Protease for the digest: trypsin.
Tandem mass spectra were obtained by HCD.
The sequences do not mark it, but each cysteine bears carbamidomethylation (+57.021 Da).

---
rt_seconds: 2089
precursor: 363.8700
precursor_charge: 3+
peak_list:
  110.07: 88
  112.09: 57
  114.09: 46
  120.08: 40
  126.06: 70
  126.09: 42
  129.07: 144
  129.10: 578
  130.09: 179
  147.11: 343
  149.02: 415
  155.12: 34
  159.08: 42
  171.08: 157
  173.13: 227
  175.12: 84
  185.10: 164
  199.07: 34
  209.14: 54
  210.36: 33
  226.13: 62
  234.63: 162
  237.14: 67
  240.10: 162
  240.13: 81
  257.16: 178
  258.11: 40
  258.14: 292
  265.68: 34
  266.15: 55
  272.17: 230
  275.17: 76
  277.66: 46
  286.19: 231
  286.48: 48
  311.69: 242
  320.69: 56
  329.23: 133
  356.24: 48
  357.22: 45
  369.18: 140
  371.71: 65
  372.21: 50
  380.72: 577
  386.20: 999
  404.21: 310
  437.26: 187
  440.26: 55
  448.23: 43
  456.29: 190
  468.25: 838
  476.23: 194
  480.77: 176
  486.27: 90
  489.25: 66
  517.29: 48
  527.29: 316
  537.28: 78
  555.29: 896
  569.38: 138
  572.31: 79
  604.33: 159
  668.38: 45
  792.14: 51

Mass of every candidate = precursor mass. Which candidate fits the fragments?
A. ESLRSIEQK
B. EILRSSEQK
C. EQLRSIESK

Option A: ESLRSIEQK.

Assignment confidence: strong, 90%
What each peak is:
immonium R-NH3: 112.09
y1-H2O: 129.10
y1-NH3: 130.09
y1: 147.11
b2-H2O: 199.07
b4-H2O^2: 234.63
y2-H2O: 257.16
y2-NH3: 258.14
y2: 275.17
int(SLR): 357.22
y6-H2O^2: 371.71
y6-NH3^2: 372.21
y6^2: 380.72
y3-H2O: 386.20
y3: 404.21
y7^2: 437.26
b4-H2O: 468.25
y8^2: 480.77
b4: 486.27
y4: 517.29
b5-H2O: 555.29
y5: 604.33
b6-H2O: 668.38